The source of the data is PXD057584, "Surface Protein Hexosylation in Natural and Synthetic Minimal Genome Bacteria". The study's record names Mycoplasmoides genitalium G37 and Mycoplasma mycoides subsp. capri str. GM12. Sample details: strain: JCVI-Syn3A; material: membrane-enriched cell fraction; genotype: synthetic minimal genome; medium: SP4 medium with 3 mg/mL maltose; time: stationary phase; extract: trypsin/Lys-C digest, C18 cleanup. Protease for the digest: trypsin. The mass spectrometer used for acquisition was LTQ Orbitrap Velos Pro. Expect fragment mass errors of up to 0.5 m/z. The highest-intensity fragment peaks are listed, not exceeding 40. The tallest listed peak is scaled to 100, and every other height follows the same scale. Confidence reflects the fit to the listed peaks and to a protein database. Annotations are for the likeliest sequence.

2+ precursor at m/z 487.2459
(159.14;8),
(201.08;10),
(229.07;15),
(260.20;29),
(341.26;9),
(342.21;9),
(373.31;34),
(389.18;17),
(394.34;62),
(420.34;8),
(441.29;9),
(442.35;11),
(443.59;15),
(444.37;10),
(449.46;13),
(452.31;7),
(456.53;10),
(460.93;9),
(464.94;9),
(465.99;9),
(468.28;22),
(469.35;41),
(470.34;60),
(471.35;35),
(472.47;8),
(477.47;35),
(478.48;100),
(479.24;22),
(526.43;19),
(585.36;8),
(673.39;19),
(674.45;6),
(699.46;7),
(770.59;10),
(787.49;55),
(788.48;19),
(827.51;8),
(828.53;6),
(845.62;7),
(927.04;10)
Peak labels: a2 at 159.14, y3 at 389.18, y6^2+ at 394.34, a4 at 420.34, prec-H2O^2+ at 478.48, y4 at 526.43, b5 at 585.36, y5 at 673.39, y5 13C at 674.45, b6 at 699.46, y6 at 787.49, y6 13C at 788.48, b7 at 827.51
Top hit: SVNFHNQK
Confidence: 99%
Mods: none
Theoretical neutral mass: 972.4777 Da
Error: -0.5 ppm
Intensity explained: 42%
Bonds covered: 6 of 7
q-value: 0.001
Neutral mass: 972.477 Da